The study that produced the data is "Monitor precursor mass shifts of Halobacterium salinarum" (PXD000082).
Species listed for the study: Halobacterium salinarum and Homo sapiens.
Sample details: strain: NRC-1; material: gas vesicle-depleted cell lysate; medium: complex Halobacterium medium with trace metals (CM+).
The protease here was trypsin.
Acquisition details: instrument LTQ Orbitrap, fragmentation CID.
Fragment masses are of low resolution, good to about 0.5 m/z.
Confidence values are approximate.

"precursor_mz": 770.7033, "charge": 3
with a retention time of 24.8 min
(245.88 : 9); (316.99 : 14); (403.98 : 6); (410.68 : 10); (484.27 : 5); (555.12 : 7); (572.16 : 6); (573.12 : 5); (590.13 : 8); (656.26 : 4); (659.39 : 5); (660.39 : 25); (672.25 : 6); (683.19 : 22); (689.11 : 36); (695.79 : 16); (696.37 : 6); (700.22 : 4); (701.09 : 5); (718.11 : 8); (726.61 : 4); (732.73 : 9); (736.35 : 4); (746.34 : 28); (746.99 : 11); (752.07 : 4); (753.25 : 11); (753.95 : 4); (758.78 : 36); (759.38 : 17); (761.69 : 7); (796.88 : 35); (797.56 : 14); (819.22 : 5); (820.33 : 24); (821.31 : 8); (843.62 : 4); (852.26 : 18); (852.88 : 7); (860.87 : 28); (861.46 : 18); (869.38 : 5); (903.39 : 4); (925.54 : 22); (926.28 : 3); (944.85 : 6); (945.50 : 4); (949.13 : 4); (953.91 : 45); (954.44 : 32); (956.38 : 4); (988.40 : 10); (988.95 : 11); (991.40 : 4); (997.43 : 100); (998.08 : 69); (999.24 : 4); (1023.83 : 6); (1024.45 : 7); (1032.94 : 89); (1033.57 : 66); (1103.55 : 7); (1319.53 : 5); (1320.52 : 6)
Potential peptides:
#1 NMASGEQTTAPIAAFPGAHDAPR	0.99
Elemental formula: C98H152N30O33S
Calculated monoisotopic mass: 2309.0859 Da
Error: +0.9 ppm
Share of listed intensity explained: 55%
Bond coverage: 12 of 22
Assigned peaks:
| m/z | ion |
|---|---|
| 245.88 | b2 |
| 316.99 | b3 |
| 403.98 | b4 |
| 484.27 | y9++ |
| 572.16 | b6-H2O |
| 590.13 | b6 |
| 660.39 | y13++ |
| 672.25 | b14++ |
| 689.11 | y21+++ |
| 695.79 | y14++ |
| 700.22 | b7-H2O |
| 718.11 | b7 |
| 732.73 | y22+++ |
| 746.34 | y15++ or b15++ |
| 796.88 | y16++ |
| 819.22 | b8 |
| 820.33 | y8 |
| 821.31 | y8 iso1 |
| 860.87 | y17++ |
| 903.39 | b9-NH3 |
| 925.54 | y18++ |
| 953.91 | y19++ |
| 988.40 | y20-H2O++ |
| 991.40 | b10 |
| 997.43 | y20++ |
| 1032.94 | y21++ |
| 1319.53 | y13 |